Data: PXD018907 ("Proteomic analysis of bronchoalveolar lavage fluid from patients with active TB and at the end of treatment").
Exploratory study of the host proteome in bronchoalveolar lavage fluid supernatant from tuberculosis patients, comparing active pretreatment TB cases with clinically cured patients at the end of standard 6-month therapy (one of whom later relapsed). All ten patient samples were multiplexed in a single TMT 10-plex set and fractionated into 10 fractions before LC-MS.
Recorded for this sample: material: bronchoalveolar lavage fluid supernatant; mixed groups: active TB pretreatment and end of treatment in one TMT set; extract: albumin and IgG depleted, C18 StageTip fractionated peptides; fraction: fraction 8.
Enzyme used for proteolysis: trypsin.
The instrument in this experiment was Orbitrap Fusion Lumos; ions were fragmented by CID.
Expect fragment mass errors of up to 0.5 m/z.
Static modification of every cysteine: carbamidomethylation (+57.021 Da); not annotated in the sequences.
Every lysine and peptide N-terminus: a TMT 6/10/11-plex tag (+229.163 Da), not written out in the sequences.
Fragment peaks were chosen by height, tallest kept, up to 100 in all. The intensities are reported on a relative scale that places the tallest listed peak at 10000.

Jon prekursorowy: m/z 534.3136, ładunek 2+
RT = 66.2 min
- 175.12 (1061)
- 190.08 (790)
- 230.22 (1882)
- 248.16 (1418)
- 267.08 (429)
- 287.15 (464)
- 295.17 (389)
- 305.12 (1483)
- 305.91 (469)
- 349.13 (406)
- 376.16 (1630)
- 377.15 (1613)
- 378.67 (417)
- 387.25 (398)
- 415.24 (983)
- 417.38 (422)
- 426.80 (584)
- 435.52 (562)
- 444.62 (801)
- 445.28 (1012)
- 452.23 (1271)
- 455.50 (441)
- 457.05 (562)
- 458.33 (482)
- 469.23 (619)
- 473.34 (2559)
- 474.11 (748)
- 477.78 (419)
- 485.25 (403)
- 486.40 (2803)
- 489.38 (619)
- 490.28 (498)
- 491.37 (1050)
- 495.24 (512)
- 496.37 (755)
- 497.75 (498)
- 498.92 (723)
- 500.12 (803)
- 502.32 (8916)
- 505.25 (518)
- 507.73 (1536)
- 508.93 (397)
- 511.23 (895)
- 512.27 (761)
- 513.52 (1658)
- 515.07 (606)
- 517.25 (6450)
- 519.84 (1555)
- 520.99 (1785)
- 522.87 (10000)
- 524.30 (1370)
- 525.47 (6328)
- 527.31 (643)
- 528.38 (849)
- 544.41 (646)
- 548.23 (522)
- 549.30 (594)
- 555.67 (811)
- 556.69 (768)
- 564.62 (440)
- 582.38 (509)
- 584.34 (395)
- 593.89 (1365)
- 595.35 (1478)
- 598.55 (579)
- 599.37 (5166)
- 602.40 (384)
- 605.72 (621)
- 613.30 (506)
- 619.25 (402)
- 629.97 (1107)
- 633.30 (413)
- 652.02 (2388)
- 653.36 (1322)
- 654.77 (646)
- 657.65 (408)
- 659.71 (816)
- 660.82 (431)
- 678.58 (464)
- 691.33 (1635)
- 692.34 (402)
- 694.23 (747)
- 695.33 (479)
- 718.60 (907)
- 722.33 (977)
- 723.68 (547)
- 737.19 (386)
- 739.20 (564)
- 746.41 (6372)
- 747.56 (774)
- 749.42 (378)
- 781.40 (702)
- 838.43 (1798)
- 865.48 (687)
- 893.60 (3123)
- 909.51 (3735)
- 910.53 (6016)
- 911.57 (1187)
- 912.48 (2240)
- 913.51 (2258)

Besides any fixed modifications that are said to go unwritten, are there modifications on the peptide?
None to report.

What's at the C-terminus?
Residue: arginine (R).

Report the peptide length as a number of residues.
Residue count: 7.

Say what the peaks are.
y1 at 175.12, b1 at 287.15, y2-NH3 at 305.12, a2 at 387.25, b2 at 415.24, y3-NH3 at 452.23, a3 at 458.33, b3 at 486.40, precursor-H2O(2+) at 525.47, b4 at 599.37, y5 at 653.36, b5 at 746.41, b5 iso1 at 747.56, y6 at 781.40, b6 at 893.60

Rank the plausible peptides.
GQALFFR
Conf.: near certain, 98%

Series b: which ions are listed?
b1, b2, b3, b4, b5 and b6.